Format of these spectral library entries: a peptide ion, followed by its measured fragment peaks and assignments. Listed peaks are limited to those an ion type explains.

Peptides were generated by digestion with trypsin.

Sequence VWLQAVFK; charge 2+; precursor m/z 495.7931
705.429 : 100 y6; 258.159 : 42 a2; 313.187 : 33 LQA internal; 891.507 : 31 y7
286.156 : 29 b2; 294.181 : 29 y2; 592.344 : 26 y5; 159.092 : 22 imm W
464.287 : 22 y4; 120.080 : 16 imm F; 147.112 : 16 y1; 412.258 : 11 LQAV internal
393.249 : 8 y3; 299.170 : 8 QAV internal; 428.228 : 7 WLQ internal; 437.745 : 7 y7-NH3++
598.335 : 6 b5; 276.168 : 5 y2-H2O; 499.267 : 5 WLQA internal
How sure: 99%

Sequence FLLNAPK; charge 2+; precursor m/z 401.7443
120.081 : 100 imm F; 244.165 : 55 y2; 542.331 : 44 y5; 233.166 : 36 a2
655.414 : 22 y6; 129.101 : 22 y1-H2O; 147.113 : 17 y1; 315.204 : 11 y3
429.246 : 9 y4; 261.161 : 7 b2; 228.134 : 6 LN internal; 341.219 : 4 LLN internal
412.224 : 3 y4-NH3
How sure: 99%